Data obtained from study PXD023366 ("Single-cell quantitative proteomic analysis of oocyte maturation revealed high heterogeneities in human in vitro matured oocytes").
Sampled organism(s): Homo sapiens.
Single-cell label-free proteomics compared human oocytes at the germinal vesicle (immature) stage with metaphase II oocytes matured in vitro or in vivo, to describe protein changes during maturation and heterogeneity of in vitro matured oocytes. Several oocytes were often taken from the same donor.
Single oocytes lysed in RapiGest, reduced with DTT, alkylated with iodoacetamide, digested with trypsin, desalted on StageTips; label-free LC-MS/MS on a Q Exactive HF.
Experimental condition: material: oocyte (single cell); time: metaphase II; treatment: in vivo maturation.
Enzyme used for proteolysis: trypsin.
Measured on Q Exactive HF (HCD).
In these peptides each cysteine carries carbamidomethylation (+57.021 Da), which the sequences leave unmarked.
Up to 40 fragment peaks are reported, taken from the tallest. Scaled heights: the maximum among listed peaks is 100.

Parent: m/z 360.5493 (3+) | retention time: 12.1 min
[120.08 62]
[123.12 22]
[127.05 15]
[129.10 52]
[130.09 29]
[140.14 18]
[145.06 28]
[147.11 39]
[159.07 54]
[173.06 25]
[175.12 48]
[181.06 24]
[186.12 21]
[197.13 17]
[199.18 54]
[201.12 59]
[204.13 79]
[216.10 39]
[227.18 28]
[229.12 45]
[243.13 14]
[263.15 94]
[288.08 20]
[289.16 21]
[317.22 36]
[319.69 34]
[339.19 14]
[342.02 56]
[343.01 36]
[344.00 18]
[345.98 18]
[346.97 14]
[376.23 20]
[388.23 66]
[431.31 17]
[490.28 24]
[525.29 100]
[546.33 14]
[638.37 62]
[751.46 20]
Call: SQILIHVNR
Match confidence: very high, 99%
Monoisotopic mass: 1078.6247 Da; Precursor error: +1.2 ppm; Bonds covered: 7 of 8; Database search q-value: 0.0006; Organism: Homo sapiens; Neutral mass: 1078.626 Da; Termini: one end was not made by the enzyme; Order not fixed by the main ion series: S1-Q2
Ions assigned: {"175.12": "y1", "289.16": "y2", "388.23": "y3", "525.29": "y4", "263.15": "y4(2+)", "638.37": "y5", "319.69": "y5(2+)", "751.46": "y6", "376.23": "y6(2+)", "216.10": "b2"}